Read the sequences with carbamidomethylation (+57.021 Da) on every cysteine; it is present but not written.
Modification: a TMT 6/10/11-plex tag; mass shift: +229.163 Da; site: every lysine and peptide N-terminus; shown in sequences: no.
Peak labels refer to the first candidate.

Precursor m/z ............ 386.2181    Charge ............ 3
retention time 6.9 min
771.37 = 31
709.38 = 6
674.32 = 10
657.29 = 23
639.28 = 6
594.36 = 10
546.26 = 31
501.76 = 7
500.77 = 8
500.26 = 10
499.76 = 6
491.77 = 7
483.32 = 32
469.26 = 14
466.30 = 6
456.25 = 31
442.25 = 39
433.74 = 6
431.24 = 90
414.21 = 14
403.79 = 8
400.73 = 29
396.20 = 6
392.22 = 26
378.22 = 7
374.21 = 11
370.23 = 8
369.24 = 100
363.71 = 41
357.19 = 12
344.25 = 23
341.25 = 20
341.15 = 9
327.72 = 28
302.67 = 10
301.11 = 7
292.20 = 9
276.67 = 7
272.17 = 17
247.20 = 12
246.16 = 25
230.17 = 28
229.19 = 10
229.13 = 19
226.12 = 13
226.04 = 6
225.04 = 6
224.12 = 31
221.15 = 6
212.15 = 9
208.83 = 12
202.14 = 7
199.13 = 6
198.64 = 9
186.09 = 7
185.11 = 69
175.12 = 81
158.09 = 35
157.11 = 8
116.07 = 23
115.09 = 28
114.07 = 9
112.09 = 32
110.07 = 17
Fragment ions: imm. R-NH3 = 112.09; y1-H2O = 157.11; y1-NH3 = 158.09; y1 = 175.12; internal GQ = 186.09; internal PQ = 226.12; y2-NH3 = 229.13; tag ion = 230.17; y2 = 246.16; internal QDG = 301.11; internal PQD = 341.15; y3-NH3 = 357.19; b4++ = 363.71; y3 = 374.21; b5++ = 392.22; y4-NH3 = 414.21; y4 = 431.24; b6++ = 456.25; b2-NH3 = 466.30; b2 = 483.32; b7++ = 491.77; y5 = 546.26; b3-NH3 = 594.36; y6-NH3 = 657.29; y6 = 674.32; b4-NH3 = 709.38; y7 = 771.37
First choice: RPQDGQAR
Confidence: 0.99
Other possibilities: n/a
Modified residues: only the fixed ones
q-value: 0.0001
Protein: Monofunctional C1-tetrahydrofolate synthase, mitochondrial (MTHFD1L, Q6UB35)
Location: 51-58
Taxon: Homo sapiens
Stretches of unproven order: none

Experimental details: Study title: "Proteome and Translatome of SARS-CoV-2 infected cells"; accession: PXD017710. The sample was taken from Homo sapiens. Conditions of this sample: run type: fraction series; material: cells; fraction: 1. Protease for the digest: trypsin. The measurements used Q Exactive HF as the mass spectrometer and HCD for fragmentation.